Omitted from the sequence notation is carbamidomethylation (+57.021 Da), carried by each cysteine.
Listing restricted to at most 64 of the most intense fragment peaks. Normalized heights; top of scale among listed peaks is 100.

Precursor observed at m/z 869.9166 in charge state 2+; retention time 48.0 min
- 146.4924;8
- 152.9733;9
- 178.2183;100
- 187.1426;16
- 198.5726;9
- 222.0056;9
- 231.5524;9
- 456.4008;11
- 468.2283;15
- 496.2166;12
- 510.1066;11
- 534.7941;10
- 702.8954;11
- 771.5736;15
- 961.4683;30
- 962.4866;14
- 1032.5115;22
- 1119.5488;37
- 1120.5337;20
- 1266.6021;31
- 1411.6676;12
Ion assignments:
| m/z | ion |
|---|---|
| 961.4683 | y7 |
| 1032.5115 | y8 +A |
| 1119.5488 | y9 +S |
| 1266.6021 | y10 +F |
| 187.1426 | a2 |
ID: TLEEFSAGEQK[+114.0429]TER
ID confidence: fairly confident, 90%
PTMs: a diglycine remnant of ubiquitin on K11
Chemical formula: C72H115N21O29
Theoretical neutral mass: 1737.8170 Da
Intensity explained: 33%
Cleavages seen: 4 of 13
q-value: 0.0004
Protein: Growth arrest and DNA damage-inducible protein GADD45 alpha (GADD45A, P24522)
Observed mass: 1737.819 Da

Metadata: The sample originates from Homo sapiens. Sample conditions: strain: HEK293T; material: cells; genotype: mysterin RZ finger mutant (H4509A) overexpression; extract: K-ε-GG ubiquitin remnant peptide enrichment. Digestion enzyme: trypsin. Tandem mass spectra were obtained on Orbitrap Fusion Lumos by means of HCD fragmentation.